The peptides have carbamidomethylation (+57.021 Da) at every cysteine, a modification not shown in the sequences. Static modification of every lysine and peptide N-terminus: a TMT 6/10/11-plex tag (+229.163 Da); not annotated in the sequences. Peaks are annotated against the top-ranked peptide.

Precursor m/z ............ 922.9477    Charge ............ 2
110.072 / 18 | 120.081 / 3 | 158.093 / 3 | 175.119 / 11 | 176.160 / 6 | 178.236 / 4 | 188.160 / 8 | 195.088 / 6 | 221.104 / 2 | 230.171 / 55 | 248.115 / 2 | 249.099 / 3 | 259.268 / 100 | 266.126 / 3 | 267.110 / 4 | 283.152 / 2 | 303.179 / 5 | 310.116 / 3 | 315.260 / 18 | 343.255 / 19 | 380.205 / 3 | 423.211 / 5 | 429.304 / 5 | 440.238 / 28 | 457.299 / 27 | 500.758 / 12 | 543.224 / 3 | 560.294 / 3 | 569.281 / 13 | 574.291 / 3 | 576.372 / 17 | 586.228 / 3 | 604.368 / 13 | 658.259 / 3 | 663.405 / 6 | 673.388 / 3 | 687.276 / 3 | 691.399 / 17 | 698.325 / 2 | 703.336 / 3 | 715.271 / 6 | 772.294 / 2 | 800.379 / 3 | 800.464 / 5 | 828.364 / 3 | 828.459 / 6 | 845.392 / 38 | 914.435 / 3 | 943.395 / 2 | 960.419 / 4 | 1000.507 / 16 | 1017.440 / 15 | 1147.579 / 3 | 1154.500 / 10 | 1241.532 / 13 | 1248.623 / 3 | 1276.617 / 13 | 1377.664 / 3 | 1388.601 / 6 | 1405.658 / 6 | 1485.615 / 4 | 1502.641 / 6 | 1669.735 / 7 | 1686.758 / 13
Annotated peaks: y1 +R at 175.119 | y3 +GA at 303.179 | y4 +H at 440.238 | y5 +E at 569.281 | y6 +E at 698.325 | y7 +F at 845.392 | y8 +D at 960.419 | y9 +G at 1017.440 | y10 +H at 1154.500 | y11 +S at 1241.532 | y12 +F at 1388.601 | y13 +N at 1502.641 | b1 +L at 343.255 | b2 +N at 457.299 | b3 +F at 604.368 | b4 +S at 691.399 | b5 +H at 828.459 | b7 +GD at 1000.507 | b7²⁺ at 500.758 | b8 +F at 1147.579 | b8²⁺ at 574.291 | b9 +E at 1276.617 | b10 +E at 1405.658 | b10²⁺ at 703.336 | b12²⁺ +HG at 800.379 | y1-NH3 at 158.093 | y4-NH3 at 423.211 | y7-NH3 at 828.364 | y8-NH3 at 943.395 | y13-NH3 at 1485.615 | b4-H2O at 673.388 | a1 at 315.260 | a2 at 429.304 | a3 at 576.372 | a4 at 663.405 | a5 at 800.464 | a9 at 1248.623 | a10 at 1377.664 | precursor-NH3²⁺ at 914.435 | int HG at 195.088 | int EH-H2O at 249.099 | int HGA at 266.126 | int EH at 267.110 | int HGD at 310.116 | int FEEH at 543.224 | imm(H) at 110.072 | imm(F) at 120.081 | intact tag at 230.171
Assignment: LNFSHGDFEEHGAR
Reliability: 99%
Modified residues: only the fixed ones
Formula: C78[13C]4H118N23[15N]O25
Calculated monoisotopic mass: 1843.8804 Da
Mass error: +0.2 ppm
Share of listed intensity explained: 74%
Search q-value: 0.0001
From protein: Pyruvate kinase (pyk, P80885)
Taxon: Bacillus subtilis

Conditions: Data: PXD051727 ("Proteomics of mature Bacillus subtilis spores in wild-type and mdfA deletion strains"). Organism(s): Bacillus subtilis PY79. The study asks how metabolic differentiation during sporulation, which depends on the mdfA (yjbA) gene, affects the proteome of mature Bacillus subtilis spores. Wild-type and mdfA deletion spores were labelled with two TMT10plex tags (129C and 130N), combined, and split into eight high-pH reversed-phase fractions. Sample conditions: strain: PY79; material: mature spores; extract: high pH reversed-phase peptide fraction; fraction: 3. Proteolysis was carried out with trypsin. Instrument for these spectra: Orbitrap Fusion.